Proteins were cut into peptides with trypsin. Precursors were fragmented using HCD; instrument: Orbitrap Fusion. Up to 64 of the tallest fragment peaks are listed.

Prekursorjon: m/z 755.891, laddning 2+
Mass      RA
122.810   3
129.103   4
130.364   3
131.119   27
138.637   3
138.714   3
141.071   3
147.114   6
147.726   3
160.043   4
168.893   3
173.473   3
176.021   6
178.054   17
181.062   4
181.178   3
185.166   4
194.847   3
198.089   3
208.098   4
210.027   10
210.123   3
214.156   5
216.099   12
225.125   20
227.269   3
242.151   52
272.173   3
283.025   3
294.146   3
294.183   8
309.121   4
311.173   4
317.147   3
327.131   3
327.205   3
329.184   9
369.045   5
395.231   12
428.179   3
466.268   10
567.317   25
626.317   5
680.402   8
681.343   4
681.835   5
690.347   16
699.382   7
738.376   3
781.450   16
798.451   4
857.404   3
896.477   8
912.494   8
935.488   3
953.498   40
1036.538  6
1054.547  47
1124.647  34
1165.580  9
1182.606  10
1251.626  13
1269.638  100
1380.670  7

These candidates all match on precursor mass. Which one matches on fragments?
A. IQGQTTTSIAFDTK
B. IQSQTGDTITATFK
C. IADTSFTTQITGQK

Result: B, IQSQTGDTITATFK. Matched b and y fragment ions: 3 for A, 14 for B and 1 for C.

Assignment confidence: 0.99
Explained peaks:
* 147.11 = y1
* 294.18 = y2
* 395.23 = y3
* 466.27 = y4
* 567.32 = y5
* 680.40 = y6
* 781.45 = y7
* 896.48 = y8
* 953.50 = y9
* 1054.55 = y10
* 1182.61 = y11
* 1269.64 = y12
* 242.15 = b2
* 329.18 = b3
* 129.10 = y1-H2O
* 935.49 = y9-H2O
* 1036.54 = y10-H2O
* 1165.58 = y11-NH3
* 1251.63 = y12-H2O
* 626.32 = y12-H2O++
* 1380.67 = y13-NH3
* 690.35 = y13-H2O++
* 225.13 = b2-NH3
* 311.17 = b3-H2O
* 214.16 = a2
* 198.09 = int(QS-H2O)
* 216.10 = int(QS)
* 317.15 = int(SQT)